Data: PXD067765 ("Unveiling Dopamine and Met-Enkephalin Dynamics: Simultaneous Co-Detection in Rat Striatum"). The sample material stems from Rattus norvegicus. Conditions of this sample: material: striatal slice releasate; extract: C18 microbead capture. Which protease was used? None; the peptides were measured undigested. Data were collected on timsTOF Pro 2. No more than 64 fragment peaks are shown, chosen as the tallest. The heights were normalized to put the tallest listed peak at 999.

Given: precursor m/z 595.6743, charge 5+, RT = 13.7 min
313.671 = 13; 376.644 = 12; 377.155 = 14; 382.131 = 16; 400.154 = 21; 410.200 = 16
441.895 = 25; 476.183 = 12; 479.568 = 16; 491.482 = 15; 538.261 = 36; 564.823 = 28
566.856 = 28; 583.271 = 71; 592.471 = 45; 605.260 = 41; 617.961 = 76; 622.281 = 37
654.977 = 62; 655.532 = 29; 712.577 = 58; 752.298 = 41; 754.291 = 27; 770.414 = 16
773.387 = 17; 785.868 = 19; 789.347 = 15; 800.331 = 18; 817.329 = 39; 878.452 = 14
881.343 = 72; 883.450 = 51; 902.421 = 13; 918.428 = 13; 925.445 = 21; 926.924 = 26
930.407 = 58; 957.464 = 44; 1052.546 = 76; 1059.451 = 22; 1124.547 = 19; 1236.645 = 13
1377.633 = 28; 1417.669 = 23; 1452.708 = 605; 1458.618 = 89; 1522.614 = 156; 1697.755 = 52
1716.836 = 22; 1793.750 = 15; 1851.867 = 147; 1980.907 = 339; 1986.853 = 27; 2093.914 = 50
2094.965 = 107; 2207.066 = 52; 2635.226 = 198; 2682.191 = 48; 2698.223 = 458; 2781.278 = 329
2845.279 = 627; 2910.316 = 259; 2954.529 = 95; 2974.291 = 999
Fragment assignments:
mz,ion
376.644,b6(2+)
400.154,internal-HFD
441.895,y11(3+)
476.183,internal-GRDM[Oxidation]
605.260,b5
617.961,y15(3+)
752.298,b6
817.329,b13-H2O(2+)
881.343,b7
1052.546,y9
1059.451,b9-CH4SO
1452.708,y12
1458.618,b12-CH4SO
1522.614,b12
1697.755,y14-NH3
1851.867,y15
1980.907,y16
1986.853,b16-CH4SO
2698.223,y22
2781.278,y23-CH4SO
2845.279,y23
2974.291,prec
Best hit: [Acetyl]-SFGRDM[Oxidation]ELEHFDERDKAQRYSRGS, probability 0.90
Modifications: acetylation on the N-terminus and oxidation on M6
Chemical formula: C124H188N40O44S
Calculated monoisotopic mass: 2973.3424 Da
Source protein: RCG50095 (rCG_50095, A6JVF0)
Location: 2-25
Observed mass: 2973.335 Da